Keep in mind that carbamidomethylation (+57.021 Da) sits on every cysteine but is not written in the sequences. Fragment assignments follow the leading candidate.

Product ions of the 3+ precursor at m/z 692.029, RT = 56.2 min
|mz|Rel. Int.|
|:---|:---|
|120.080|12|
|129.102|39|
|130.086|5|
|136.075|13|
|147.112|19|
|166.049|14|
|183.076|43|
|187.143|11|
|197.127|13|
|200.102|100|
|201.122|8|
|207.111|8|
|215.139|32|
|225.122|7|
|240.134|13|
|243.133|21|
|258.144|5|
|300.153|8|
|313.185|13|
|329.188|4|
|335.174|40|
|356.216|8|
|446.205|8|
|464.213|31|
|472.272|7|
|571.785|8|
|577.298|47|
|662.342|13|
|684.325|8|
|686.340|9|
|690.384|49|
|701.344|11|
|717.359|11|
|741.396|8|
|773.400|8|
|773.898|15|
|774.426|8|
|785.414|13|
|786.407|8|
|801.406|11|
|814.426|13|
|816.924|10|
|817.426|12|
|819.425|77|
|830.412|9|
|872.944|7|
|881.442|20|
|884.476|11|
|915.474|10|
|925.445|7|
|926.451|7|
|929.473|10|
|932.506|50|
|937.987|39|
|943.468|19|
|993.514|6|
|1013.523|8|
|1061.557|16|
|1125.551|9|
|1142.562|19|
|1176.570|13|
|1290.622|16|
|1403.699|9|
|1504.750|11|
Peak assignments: y1+ at 147.112, y3+ at 335.174, y4+ at 464.213, y5+ at 577.298, y6+ at 690.384, y7+ at 819.425, y8+ at 932.506, y9+ at 1061.557, y10+ at 1176.570, y11+ at 1290.622, y12+ at 1403.699, y13+ at 1504.750, y14++ at 816.924, b9+ at 1013.523, b10+ at 1142.562, b10++ at 571.785, y1-H2O+ at 129.102, y1-NH3+ at 130.086, y4-H2O+ at 446.205, y7-H2O+ at 801.406, y8-NH3+ at 915.474, internal TL-CO at 187.143, internal TL-H2O at 197.127, internal TL at 215.139, internal EL-H2O at 225.122, internal EL at 243.133, internal IEG at 300.153, internal LEI at 356.216, y14++ M+1 at 817.426
First choice: [Acetyl]-VKDGKTLNDELEIIEGMK (99%)
Modified residues: acetylation on the N-terminus
Monoisotopic mass: 2073.0664 Da
Cleavages seen: 13 of 17
Species: Homo sapiens
Precursor neutral mass: 2073.065 Da

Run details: Taxonomy: Homo sapiens. Peptides were fragmented with HCD.